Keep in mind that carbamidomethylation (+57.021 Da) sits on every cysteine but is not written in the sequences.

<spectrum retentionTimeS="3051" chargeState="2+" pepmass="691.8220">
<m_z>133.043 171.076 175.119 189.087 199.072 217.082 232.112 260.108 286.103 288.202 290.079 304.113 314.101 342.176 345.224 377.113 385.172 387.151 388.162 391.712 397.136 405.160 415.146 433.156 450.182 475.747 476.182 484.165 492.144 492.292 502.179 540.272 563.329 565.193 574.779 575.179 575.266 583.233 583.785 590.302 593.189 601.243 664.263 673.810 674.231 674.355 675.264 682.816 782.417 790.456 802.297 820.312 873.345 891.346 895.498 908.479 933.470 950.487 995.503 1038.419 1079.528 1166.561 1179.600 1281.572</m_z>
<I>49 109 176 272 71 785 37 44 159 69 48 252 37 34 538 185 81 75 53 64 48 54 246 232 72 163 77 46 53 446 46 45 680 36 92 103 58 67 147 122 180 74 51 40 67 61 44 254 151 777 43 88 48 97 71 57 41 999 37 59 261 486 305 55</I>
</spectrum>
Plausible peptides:
1. TDSECVQAFGLR (99%)
Formula: C57H91N17O21S; Theoretical neutral mass: 1381.6296 Da; Intensity explained: 82%; Bonds covered: 9 of 11; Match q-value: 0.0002; Residues whose order the peaks leave open: T1-D2, V6-Q7
Identified fragments: immonium C(cam) 133.043, y1 175.119, a2 189.087, b2-18 199.072, b2 217.082, internal CV-28 232.112, internal CV 260.108, b3-18 286.103, y2 288.202, internal EC 290.079, b3 304.113, y3 345.224, internal SEC 377.113, internal CVQ 388.162, a4 405.160, b4-18 415.146, b4 433.156, y8(2+) 475.747, internal SECV 476.182, y4 492.292, y9(2+) 540.272, y5 563.329, a5 565.193, y10-18(2+) 574.779, b5-18 575.179, y10-17(2+) 575.266, y10(2+) 583.785, b5 593.189, y6-17 674.355, parent-18(2+) 682.816, y7 790.456, b7-18 802.297, b7 820.312, b8-18 873.345, b8 891.346, y8 950.487, b9 1038.419, y9 1079.528, y10 1166.561

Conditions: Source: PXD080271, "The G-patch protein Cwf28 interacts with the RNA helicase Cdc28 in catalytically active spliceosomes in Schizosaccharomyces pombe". The analysed material came from Schizosaccharomyces pombe. Proteolysis: trypsin. Fragment spectra were generated by HCD and measured on LTQ Orbitrap Elite.